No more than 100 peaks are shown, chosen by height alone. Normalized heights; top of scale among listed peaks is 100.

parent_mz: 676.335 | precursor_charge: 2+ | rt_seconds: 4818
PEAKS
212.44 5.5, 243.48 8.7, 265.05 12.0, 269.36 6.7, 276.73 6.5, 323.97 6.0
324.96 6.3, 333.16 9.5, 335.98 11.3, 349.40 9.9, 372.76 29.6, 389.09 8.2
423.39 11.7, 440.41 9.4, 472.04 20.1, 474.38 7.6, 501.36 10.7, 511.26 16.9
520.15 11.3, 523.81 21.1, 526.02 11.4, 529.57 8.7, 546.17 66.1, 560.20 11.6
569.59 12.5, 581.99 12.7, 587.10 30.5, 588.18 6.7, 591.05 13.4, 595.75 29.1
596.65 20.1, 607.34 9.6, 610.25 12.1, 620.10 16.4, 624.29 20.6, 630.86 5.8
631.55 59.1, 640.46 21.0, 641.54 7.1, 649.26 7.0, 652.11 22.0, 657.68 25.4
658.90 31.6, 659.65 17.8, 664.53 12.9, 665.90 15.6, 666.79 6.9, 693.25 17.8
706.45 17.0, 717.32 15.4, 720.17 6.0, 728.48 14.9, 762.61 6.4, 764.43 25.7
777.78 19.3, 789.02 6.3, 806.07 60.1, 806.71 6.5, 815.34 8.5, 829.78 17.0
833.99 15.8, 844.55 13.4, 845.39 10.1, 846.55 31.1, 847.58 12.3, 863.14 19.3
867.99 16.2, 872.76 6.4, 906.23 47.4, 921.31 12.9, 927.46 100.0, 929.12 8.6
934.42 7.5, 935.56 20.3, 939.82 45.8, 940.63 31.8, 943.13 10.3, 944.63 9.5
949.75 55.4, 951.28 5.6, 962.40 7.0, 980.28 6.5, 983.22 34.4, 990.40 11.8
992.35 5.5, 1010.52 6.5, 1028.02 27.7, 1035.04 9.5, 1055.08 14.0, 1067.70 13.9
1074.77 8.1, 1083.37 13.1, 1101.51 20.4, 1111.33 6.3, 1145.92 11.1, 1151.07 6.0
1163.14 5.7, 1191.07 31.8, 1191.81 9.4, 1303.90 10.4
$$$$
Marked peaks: y3 323.97 | y6 658.90 | y7 806.07 | y9 992.35 | b5 546.17 | b6 693.25 | b7 764.43 | b8 927.46 | b9-H2O 1010.52 | a4 389.09
Candidate: VFIGEFAYTYAA
ID confidence: almost certain, 99%
Modified residues: none
Backbone bonds with an ion: 6 of 11
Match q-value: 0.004
Source protein: NAD(P)H dehydrogenase [quinone] 1 (NQO1, P15559)
Measured neutral mass: 1350.655 Da
Specificity: one end was not made by the enzyme
Residues whose order the peaks leave open: V1-I3, G4-E5, Y10-A12

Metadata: Biological source: Homo sapiens. Proteins were digested with trypsin. How were the spectra acquired? On LTQ Orbitrap, using CID. Fragments were measured at unit resolution, so match them within 0.5 m/z.